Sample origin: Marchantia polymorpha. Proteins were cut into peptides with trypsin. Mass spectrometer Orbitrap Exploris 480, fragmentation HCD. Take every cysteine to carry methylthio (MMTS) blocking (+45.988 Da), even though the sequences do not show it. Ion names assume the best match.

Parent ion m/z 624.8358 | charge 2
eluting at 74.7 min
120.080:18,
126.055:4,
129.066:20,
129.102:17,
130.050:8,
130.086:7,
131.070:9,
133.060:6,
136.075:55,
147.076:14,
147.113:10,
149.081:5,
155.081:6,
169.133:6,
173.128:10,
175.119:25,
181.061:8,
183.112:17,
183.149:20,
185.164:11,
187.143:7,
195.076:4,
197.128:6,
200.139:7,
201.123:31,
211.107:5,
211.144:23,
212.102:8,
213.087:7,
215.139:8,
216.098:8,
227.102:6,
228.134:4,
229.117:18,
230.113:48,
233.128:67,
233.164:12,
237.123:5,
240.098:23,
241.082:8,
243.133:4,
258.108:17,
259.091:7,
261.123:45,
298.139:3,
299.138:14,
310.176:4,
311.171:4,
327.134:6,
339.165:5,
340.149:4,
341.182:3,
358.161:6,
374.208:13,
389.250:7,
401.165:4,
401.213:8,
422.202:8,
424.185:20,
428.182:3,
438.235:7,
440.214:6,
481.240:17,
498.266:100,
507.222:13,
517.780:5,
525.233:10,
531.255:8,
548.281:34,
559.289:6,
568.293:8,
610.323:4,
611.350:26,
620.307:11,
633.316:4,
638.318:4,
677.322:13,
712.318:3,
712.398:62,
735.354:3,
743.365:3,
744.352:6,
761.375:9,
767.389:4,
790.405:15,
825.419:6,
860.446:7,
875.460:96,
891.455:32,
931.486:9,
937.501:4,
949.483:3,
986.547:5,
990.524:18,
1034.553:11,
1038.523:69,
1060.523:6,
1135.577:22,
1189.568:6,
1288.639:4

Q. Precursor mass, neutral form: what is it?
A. Neutral mass: 1247.657 Da; formula: (m/z − 1.00728) × 2.

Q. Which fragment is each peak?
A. 175.12 y1; 401.21 y3; 498.27 y4; 611.35 y5; 712.40 y6; 875.46 y7; 438.24 y7^2; 1038.52 y8; 1135.58 y9; 568.29 y9^2; 211.14 b2; 374.21 b3; 638.32 b5; 481.24 y4-NH3; 559.29 y9-H2O^2; 620.31 b5-H2O; 183.15 a2; 610.32 a5; 424.19 int. PYY; 428.18 int. YYT; 525.23 int. PYYT; 136.08 Y immonium

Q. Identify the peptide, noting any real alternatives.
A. IPYYTLPPER
Assignment confidence: almost certain, 99%
Close rivals: none found

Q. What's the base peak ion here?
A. Identity of m/z 498.266: y4 - the last 4 residues (PPER), charge 1+.

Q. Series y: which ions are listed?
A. y1, y3, y4, y5, y6, y7, y8 and y9.